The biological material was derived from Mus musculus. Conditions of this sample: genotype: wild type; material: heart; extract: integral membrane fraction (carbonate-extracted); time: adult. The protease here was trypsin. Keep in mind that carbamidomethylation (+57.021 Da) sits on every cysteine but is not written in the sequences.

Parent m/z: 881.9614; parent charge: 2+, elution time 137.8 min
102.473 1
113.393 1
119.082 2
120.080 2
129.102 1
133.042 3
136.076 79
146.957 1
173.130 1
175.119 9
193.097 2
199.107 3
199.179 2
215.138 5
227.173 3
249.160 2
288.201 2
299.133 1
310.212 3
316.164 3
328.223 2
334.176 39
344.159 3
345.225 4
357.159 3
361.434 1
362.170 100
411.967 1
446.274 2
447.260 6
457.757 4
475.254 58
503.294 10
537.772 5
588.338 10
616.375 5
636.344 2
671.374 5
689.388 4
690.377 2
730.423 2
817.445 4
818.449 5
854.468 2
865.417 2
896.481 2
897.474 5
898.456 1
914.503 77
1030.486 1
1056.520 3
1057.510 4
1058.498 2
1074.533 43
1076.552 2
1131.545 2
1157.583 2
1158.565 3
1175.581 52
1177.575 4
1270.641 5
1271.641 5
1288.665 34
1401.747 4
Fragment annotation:
ion	m/z
imm C(cam)	133.042
imm Y	136.076
y1	175.119
b2	199.107
internal-IL-CO	199.179
internal-LT	215.138
internal-IL	227.173
y2	288.201
internal-PSN	299.133
internal-ILT-H2O	310.212
internal-ILT	328.223
a3	334.176
b3-H2O	344.159
y3	345.225
b3	362.170
y4	446.274
a4	447.260
y9²⁺	457.757
b4	475.254
y5	503.294
y10²⁺	537.772
b5	588.338
y6	616.375
b6-H2O	671.374
b6	689.388
y7	730.423
y8	817.445
y9-NH3	897.474
y9	914.503
y10-H2O	1056.520
y10-NH3	1057.510
y10	1074.533
y11-H2O	1157.583
y11-NH3	1158.565
y11	1175.581
y12-H2O	1270.641
y12-NH3	1271.641
y12	1288.665
y13	1401.747
Top candidate: (fo)-LGYILTCPSNLGTGLR
Estimated probability: 90%
Modifications: formylation on the N-terminus; Calculated monoisotopic mass: 1761.9084 Da; Mass error: -0.1 ppm; Explained intensity: 93%; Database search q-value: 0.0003